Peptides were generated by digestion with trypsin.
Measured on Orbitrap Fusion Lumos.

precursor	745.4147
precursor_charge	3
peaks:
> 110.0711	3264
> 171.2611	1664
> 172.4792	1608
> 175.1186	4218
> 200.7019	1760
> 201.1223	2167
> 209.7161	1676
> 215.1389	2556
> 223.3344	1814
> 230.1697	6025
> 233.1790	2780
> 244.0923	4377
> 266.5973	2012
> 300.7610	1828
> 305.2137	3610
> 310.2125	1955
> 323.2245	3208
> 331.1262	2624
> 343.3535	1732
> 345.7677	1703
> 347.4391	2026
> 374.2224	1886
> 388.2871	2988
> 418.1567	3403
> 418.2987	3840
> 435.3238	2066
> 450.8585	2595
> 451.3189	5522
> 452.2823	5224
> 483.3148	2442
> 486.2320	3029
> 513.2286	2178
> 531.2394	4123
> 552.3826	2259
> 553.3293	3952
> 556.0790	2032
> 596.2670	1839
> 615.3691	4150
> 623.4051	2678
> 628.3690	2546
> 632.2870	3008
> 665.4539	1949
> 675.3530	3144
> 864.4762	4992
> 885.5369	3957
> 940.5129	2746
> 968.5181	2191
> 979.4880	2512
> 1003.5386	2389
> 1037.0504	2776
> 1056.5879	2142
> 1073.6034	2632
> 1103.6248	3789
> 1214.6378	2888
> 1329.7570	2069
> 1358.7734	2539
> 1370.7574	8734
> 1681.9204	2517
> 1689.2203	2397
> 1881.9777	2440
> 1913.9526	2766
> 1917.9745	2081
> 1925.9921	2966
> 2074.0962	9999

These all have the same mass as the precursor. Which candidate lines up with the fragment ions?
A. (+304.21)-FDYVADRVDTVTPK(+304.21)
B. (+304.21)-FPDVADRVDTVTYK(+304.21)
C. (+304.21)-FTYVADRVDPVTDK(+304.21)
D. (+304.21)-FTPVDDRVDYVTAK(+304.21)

The answer is D.

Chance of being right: 0.99
Matched peaks: {"451.3189": "y1", "623.4051": "y3", "885.5369": "y5", "628.3690": "y8²⁺", "1370.7574": "y9", "452.2823": "b1", "553.3293": "b2", "864.4762": "b5", "675.3530": "b9²⁺", "486.2320": "VDDR internal", "305.2137": "tag ion"}